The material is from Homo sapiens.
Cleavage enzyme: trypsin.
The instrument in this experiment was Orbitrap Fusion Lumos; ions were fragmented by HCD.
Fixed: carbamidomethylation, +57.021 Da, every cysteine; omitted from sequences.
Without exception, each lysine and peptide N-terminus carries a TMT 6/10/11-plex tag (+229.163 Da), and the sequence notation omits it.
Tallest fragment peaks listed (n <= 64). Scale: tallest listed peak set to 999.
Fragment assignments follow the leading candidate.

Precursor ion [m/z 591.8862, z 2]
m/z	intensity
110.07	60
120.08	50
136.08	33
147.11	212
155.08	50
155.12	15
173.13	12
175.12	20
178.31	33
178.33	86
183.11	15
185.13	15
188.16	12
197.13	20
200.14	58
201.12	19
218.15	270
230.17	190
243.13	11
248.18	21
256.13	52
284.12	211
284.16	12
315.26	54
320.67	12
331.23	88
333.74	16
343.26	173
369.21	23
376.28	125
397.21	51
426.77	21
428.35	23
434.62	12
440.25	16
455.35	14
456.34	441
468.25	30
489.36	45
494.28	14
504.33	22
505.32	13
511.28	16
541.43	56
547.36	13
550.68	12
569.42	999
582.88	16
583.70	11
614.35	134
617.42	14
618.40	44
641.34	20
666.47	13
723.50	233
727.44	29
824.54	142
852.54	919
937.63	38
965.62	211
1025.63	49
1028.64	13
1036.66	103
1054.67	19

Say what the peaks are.
y1 175.12
tag ion 230.17
a1 315.26
b1 343.26
a2 428.35
b2 456.34
a3 541.43
b3 569.42
precursor-H2O²⁺ 582.88
y4 614.35
b4 666.47
y5 727.44

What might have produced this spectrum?
LLIPRWR, 98%

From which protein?
Putative uncharacterized protein encoded by LINC00479 (LINC00479, Q96M42), residues 36 to 42.

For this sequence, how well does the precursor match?
We calculate m/z 591.8873, so the error is -1.8 ppm.

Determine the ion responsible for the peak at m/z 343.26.
For m/z 343.26, the assignment is b1: the first residue (L), charge 1+.